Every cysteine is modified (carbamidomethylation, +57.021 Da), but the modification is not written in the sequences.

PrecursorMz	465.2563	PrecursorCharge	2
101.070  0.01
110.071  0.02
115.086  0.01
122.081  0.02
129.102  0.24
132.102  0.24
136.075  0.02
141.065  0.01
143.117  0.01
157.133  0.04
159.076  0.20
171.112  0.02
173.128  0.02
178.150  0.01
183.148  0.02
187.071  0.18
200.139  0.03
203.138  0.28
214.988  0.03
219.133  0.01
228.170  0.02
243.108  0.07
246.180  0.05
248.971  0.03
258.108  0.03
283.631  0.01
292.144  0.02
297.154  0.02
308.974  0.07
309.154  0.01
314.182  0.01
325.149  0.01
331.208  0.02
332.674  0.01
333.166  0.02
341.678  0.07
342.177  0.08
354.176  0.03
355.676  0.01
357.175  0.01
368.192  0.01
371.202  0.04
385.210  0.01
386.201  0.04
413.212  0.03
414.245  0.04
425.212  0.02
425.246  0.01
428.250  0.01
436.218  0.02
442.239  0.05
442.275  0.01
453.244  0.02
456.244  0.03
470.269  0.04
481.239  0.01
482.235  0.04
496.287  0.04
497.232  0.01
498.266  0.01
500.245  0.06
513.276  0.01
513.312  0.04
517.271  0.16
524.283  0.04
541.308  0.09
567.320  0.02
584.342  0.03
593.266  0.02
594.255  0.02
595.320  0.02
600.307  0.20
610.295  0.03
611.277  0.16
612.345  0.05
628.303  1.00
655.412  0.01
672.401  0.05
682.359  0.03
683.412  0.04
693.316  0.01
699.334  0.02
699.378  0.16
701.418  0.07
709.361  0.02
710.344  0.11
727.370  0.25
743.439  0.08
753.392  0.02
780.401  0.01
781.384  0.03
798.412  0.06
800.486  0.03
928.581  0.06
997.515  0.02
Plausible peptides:
#1 DAAKNQVAL 0.99
Elemental formula: C39H68N12O14; Share of listed intensity explained: 66%; Backbone bonds with an ion: 7 of 8; Source protein: Heat shock 70 kDa protein 1A (HSPA1A, P0DMV8); Residues: 53-61
Assigned peaks:
101.070 → Imm-Q
132.102 → y1
143.117 → int(VA-CO)
159.076 → a2
171.112 → int(VA)
187.071 → b2
200.139 → int(AK)
203.138 → y2
243.108 → int(NQ)
258.108 → b3
314.182 → int(AKN)
342.177 → int(NQV)
355.676 → b7-NH3^2
368.192 → b4-H2O
371.202 → int(KNQ)
386.201 → b4
413.212 → int(NQVA)
442.239 → int(AKNQ)
456.244 → precursor-H2O^2
470.269 → int(KNQV)
482.235 → b5-H2O
500.245 → b5
600.307 → a6
610.295 → b6-H2O
611.277 → b6-NH3
628.303 → b6
672.401 → y6
699.378 → a7
709.361 → b7-H2O
710.344 → b7-NH3
727.370 → b7
743.439 → y7
780.401 → b8-H2O
781.384 → b8-NH3
798.412 → b8

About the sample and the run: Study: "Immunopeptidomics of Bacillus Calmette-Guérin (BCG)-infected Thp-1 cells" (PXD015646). Experimental condition: organism: Homo sapiens infected with Mycobacterium bovis BCG; strain: THP-1; material: macrophage-like cells (PMA-differentiated); treatment: infection with BCG-GFP; extract: HLA class I-bound peptides (W6/32 immunoprecipitation); fraction: pooled odd HPLC fractions. Take into account that no protease digestion was applied to these peptides. Spectra were acquired on Orbitrap Fusion Lumos.